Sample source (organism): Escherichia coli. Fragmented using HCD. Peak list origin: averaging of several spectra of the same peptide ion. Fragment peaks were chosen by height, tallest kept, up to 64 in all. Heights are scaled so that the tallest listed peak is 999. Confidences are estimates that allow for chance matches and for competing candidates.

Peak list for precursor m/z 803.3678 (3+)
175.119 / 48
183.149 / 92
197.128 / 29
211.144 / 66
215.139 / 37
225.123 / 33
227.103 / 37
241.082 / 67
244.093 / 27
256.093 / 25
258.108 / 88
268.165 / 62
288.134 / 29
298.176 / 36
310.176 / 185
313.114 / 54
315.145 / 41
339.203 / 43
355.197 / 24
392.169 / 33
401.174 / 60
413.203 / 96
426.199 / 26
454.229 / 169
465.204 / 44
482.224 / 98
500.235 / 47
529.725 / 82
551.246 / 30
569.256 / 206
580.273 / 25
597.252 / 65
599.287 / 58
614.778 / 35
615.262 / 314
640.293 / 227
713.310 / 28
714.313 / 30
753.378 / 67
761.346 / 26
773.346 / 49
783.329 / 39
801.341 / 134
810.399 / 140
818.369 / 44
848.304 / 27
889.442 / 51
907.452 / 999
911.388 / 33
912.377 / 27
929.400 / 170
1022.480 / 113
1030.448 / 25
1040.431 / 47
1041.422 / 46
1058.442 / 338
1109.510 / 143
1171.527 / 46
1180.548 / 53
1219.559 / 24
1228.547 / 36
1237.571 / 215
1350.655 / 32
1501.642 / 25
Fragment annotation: y2+ = 310.18; y4+ = 482.22; y5+ = 569.26; y6+ = 640.29; y7+ = 753.38; y8+ = 810.40; y9+ = 907.45; y9++ = 454.23; y10+ = 1022.48; y11+ = 1109.51; y12+ = 1180.55; y13+ = 1237.57; y14+ = 1350.66; b2+ = 211.14; b3+ = 298.18; b4+ = 413.20; b5+ = 500.24; b6+ = 615.26; b7+ = 801.34; b8+ = 929.40; b9+ = 1058.44; b10+ = 1171.53; b11+ = 1228.55; b14+ = 1501.64; y5-H2O+ = 551.25; y9-H2O+ = 889.44; y13-H2O+ = 1219.56; b6-H2O+ = 597.25; b7-H2O+ = 783.33; b8-H2O+ = 911.39; b8-NH3+ = 912.38; b9-H2O+ = 1040.43; b9-NH3+ = 1041.42; a2+ = 183.15; a7+ = 773.35; a9+ = 1030.45; internal QE = 258.11; internal PGL = 268.17; internal WQ = 315.15; internal PGLA = 339.20
Best match: PLSDSDWQELGASDPGLASGDYK
Probability: 99%
Molecular formula: C104H154N26O40 | Cleavages seen: 19 of 22 | Organism: Escherichia coli | Order not shown by the fragments: P1-L2, G20-D21, Y22-K23